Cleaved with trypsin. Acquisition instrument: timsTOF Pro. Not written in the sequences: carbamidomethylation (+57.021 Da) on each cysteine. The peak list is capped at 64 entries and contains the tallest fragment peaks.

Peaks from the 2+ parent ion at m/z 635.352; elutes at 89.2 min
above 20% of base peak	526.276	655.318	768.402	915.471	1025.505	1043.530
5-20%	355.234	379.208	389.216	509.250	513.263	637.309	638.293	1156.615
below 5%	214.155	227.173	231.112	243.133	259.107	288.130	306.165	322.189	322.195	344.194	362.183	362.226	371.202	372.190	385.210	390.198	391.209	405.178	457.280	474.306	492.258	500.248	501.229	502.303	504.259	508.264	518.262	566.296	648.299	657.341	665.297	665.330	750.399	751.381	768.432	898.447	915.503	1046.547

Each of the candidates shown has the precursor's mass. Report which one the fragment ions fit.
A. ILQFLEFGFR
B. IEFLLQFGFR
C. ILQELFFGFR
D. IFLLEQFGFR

Candidate A. The matched b and y ions number 11 for A, 6 for B, 8 for C and 4 for D.

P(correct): 0.99
Fragment matches:
mz,ion
915.471,y7
768.402,y6
1043.530,y8
655.318,y5
526.276,y4
1156.615,y9
513.263,y8-H2O²⁺
379.208,y3
637.309,y5-H2O
355.234,b3
509.250,y4-NH3
389.216,LQF internal
638.293,y5-NH3
502.303,b4
751.381,y6-NH3
322.189,y2
898.447,y7-NH3
362.183,y3-NH3
508.264,y4-H2O
243.133,LE internal
474.306,a4
750.399,y6-H2O
227.173,b2
518.262,QFLE internal